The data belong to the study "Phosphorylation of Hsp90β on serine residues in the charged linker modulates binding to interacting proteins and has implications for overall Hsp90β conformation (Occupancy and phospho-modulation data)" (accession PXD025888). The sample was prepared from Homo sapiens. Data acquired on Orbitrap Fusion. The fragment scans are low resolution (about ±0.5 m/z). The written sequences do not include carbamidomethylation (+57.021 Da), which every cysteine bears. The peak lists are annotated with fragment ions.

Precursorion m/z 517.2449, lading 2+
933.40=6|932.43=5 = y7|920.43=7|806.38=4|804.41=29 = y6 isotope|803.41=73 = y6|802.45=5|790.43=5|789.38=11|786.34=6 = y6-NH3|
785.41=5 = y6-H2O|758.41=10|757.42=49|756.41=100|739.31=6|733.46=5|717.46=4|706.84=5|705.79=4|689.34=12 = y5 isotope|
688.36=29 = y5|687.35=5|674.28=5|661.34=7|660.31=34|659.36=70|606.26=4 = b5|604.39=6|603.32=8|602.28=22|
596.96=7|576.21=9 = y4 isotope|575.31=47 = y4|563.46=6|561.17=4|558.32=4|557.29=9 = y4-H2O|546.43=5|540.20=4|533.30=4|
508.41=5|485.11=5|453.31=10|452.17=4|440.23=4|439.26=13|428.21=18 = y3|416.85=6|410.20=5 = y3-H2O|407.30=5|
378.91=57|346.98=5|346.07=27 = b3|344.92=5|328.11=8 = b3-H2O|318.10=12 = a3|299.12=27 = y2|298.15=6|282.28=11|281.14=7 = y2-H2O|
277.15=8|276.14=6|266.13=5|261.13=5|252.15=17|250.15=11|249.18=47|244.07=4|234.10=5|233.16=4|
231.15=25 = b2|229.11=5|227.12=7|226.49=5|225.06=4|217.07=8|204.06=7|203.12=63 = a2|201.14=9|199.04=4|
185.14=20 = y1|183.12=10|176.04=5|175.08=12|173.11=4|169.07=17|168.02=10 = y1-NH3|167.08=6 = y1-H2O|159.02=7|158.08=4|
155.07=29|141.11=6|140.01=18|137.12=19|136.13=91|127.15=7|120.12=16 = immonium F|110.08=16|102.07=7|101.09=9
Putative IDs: {"TEDLFENR(+10.01)": "99%"}
Modified residues: a heavy SILAC label on R8
Calculated monoisotopic mass: 1032.4752 Da
Precursor error: +0.1 ppm
Matched intensity: 33%
Bond coverage: 7 of 7
Protein's organism: Homo sapiens
Stretches of unproven order: none